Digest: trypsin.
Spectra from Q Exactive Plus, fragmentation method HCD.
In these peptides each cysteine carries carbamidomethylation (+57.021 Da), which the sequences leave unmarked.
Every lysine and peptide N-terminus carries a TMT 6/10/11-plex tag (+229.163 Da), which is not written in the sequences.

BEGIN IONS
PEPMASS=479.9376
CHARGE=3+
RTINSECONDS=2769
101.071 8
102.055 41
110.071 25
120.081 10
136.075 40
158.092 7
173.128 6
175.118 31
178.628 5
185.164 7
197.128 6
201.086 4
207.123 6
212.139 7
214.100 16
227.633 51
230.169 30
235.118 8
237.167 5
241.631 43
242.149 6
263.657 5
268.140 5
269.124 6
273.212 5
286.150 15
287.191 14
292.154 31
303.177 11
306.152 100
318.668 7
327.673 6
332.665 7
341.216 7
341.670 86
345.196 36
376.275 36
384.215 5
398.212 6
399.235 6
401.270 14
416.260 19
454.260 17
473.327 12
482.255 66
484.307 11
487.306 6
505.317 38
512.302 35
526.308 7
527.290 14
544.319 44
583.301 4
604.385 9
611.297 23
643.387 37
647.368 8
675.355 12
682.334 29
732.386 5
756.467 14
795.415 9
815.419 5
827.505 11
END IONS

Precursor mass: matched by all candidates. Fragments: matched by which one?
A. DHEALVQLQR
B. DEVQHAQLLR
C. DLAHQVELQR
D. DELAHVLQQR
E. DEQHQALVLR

A
Matches among the b and y ions: 16 for A, 2 for B, 4 for C, 7 for D and 2 for E.

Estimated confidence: confident, 99%
Identified fragments: Imm-Q (101.07) | Imm-E (102.06) | Imm-H (110.07) | y1-17 (158.09) | y1 (175.12) | int. EA (201.09) | tag ion (230.17) | b2(2+) (241.63) | int. QL (242.15) | y2-17 (286.15) | y2 (303.18) | b3(2+) (306.15) | b4-18(2+) (332.67) | int. LVQ (341.22) | b4(2+) (341.67) | b1 (345.20) | b5(2+) (398.21) | y3-17 (399.24) | y3 (416.26) | a2 (454.26) | b2 (482.26) | y4-18 (526.31) | y4-17 (527.29) | y4 (544.32) | a3 (583.30) | b3 (611.30) | y5 (643.39) | b4 (682.33) | y6 (756.47) | b5 (795.42) | y7 (827.51)